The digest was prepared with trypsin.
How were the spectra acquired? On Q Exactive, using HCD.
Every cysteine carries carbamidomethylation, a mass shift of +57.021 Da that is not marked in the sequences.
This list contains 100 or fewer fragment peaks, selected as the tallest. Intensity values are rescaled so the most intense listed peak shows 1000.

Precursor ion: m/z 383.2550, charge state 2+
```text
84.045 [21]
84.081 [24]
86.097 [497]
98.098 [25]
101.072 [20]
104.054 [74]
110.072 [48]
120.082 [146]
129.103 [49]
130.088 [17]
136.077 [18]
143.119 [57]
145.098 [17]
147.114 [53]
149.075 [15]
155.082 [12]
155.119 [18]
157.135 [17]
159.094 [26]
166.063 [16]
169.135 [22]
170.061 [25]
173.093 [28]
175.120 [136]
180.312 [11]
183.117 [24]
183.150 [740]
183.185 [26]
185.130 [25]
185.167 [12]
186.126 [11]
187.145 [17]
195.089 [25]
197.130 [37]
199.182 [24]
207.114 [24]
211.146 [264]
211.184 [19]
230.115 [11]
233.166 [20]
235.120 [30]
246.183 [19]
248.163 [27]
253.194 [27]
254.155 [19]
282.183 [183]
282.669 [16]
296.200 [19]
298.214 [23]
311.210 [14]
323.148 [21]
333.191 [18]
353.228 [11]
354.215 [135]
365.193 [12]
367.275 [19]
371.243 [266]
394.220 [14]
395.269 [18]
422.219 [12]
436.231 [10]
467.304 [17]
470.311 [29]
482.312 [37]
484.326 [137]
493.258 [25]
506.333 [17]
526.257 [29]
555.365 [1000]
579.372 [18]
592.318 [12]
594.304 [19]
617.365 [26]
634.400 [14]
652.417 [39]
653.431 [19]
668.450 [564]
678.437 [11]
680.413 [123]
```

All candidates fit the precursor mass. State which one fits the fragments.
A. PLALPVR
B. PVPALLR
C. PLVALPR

A fits best. Matched b and y ions: 8 for A, 3 for B and 4 for C.

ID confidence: 0.95
Interpreted peaks: 86.097 imm(L/I), 157.135 int(LA-CO), 169.135 int(PV-CO), 175.120 y1, 183.150 a2, 185.130 int(LA), 197.130 int(PV), 211.146 b2, 282.183 b3, 298.214 int(LAL), 354.215 y3-NH3, 367.275 a4, 371.243 y3, 395.269 b4, 467.304 y4-NH3, 484.326 y4, 555.365 y5, 668.450 y6